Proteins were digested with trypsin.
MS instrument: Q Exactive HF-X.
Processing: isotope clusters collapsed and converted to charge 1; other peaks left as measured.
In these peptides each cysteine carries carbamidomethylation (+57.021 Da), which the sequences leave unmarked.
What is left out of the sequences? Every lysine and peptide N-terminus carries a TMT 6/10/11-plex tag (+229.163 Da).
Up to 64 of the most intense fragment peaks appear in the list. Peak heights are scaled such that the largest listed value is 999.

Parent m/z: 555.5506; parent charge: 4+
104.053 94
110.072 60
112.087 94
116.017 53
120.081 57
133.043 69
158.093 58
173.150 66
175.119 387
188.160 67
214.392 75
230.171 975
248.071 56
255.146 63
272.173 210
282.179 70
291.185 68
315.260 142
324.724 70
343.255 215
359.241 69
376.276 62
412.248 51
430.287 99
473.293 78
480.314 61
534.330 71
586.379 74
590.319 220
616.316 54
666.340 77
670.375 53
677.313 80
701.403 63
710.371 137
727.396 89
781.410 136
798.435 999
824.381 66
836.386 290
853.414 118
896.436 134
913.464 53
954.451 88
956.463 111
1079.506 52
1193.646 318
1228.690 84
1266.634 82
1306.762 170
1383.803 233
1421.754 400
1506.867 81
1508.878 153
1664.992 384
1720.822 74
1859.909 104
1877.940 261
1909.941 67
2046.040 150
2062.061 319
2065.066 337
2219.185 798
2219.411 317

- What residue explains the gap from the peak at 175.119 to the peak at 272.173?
  The difference is 97.054, which corresponds to proline (P), residue mass 97.053.

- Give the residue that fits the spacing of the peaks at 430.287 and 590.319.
  It works out to 160.032, which fits cysteine (C) with carbamidomethylation (residue mass 160.031).

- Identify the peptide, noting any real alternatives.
    ISCMDKLDAGGGQRPR, confident, 99%

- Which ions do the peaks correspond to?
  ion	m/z
y8	798.44
tag ion	230.17
precursor	2219.19
b8	1421.75
y1	175.12
b6	1193.65
b5	836.39
y11	1383.80
b3	590.32
b1	343.26
y2	272.17
a1	315.26
y7-NH3	710.37
y8-NH3	781.41
y9-NH3	896.44
y15-NH3	1859.91
b2	430.29
immonium M	104.05
immonium R-NH3	112.09
y7	727.40
int DK	473.29
int DKL	586.38
immonium C(cam)	133.04
int DKLD	701.40
y2-NH3	255.15
y1-NH3	158.09
int SC	248.07
y6	670.38
y9	913.46

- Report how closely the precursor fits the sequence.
  By calculation the m/z is 555.5502, which means an error of +0.7 ppm.